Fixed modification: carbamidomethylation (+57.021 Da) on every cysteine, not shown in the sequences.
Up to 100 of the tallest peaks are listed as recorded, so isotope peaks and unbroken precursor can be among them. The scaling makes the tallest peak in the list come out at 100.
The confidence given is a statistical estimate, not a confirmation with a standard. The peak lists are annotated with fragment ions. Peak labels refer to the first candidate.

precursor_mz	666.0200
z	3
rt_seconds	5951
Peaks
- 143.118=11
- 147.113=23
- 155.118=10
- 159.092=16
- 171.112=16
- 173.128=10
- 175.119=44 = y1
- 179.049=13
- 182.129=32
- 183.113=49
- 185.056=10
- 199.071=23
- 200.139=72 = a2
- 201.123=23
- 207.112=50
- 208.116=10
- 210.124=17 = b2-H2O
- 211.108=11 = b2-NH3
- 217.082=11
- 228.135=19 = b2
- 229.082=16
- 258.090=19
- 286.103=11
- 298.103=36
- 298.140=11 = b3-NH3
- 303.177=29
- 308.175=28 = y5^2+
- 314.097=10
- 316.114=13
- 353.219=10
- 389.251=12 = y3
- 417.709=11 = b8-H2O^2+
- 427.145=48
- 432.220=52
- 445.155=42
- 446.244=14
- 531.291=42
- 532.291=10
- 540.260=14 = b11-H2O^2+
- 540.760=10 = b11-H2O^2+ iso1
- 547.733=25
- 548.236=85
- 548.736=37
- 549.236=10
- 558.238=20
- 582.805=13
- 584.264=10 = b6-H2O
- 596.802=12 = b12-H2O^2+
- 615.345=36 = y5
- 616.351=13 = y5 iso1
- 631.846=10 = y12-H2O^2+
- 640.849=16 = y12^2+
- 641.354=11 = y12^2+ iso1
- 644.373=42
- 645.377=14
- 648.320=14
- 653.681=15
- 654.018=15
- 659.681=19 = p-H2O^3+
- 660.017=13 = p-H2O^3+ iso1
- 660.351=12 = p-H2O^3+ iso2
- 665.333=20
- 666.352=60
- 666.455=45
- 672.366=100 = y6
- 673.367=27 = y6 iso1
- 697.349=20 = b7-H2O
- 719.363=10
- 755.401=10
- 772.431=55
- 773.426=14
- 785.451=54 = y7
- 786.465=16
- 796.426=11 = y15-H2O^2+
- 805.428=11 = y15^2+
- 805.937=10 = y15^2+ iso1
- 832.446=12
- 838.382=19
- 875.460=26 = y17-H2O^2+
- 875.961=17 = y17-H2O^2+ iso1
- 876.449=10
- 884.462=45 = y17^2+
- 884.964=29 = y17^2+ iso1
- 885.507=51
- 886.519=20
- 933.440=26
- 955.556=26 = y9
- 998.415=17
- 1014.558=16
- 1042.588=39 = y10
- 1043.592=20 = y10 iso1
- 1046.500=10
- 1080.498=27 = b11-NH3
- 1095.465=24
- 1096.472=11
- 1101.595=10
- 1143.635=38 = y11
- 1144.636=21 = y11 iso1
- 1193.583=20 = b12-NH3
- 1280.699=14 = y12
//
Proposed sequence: QVSASELHTSGILGPETLR picked at isotope +1
Confidence: 0.90
PTMs: none | Calculated monoisotopic mass: 1994.0433 Da | Intensity explained: 40% | Protein: Epiplakin (EPPK1, P58107) | Taxon: Homo sapiens

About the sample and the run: The material is from Homo sapiens. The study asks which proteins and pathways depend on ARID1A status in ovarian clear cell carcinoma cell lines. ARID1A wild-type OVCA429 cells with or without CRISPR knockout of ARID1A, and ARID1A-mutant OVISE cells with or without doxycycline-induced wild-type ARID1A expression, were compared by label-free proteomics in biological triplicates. Sample conditions: material: cultured cells; medium: RPMI 1640 with 10% fetal calf serum. Proteolysis was carried out with trypsin. For these spectra the fragmentation method was HCD.